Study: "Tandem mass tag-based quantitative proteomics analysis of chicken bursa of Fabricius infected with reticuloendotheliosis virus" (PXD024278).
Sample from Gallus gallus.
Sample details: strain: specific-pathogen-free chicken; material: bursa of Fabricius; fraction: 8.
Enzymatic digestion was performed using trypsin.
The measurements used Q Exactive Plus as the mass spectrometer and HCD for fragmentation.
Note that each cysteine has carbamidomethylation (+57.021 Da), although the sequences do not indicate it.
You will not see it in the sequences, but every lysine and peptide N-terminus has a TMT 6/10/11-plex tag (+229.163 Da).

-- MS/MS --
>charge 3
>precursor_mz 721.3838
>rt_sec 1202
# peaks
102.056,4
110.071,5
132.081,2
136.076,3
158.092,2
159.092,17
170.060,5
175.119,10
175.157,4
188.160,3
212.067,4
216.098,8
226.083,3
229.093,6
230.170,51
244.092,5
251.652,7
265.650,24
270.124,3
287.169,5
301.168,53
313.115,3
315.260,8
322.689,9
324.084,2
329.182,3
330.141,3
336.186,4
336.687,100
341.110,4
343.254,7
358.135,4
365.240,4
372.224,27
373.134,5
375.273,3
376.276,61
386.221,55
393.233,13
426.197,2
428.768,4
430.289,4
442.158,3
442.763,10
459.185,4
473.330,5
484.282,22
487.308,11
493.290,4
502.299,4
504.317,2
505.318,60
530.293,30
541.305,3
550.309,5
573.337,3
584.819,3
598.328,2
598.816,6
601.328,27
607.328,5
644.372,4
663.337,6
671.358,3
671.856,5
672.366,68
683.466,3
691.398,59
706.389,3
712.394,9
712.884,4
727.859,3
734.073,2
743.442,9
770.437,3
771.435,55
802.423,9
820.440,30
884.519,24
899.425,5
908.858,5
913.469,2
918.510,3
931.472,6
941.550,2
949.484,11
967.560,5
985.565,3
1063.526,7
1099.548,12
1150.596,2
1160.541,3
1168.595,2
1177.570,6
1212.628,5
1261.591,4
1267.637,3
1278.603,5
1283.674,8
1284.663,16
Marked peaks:
mz,ion
102.056,immonium E
110.071,immonium H
136.076,immonium Y
159.092,immonium W
216.098,internal TN
226.083,internal NE-H2O
229.093,internal NN
230.170,tag ion
244.092,internal NE
265.650,b2++
301.168,b3++
329.182,internal LTN
330.141,internal TNN
336.687,b4++
358.135,internal NNE
365.240,a1
373.134,internal NEE
376.276,y1
386.221,b5++
393.233,b1
442.763,b6++
459.185,internal TNNE
484.282,b7-H2O++
487.308,y2-H2O
493.290,b7++
502.299,a2
505.318,y2
530.293,b2
541.305,b8-H2O++
550.309,b8++
573.337,a3
598.328,b9-H2O++
598.816,b9-NH3++
601.328,b3
607.328,b9++
644.372,a4
663.337,b10-NH3++
671.856,b10++
672.366,b4
691.398,y3
727.859,b11-NH3++
743.442,a5
771.435,b5
802.423,y4-H2O
820.440,y4
884.519,b6
931.472,y5-H2O
949.484,y5
967.560,b7-H2O
985.565,b7
1063.526,y6
1160.541,y7-NH3
1177.570,y7
1261.591,y8-NH3
Best hit: YHAAVLTNNEEWEK (confidence 99%)
Modified residues: only the fixed ones
Formula: C92[13C]8H150N22[15N]2O29
Monoisotopic mass: 2161.1210 Da
Precursor mass error: +4.0 ppm
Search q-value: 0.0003
Protein: Aminopeptidase like 1 (NPEPL1, F1NSZ4)
Taxon: Gallus gallus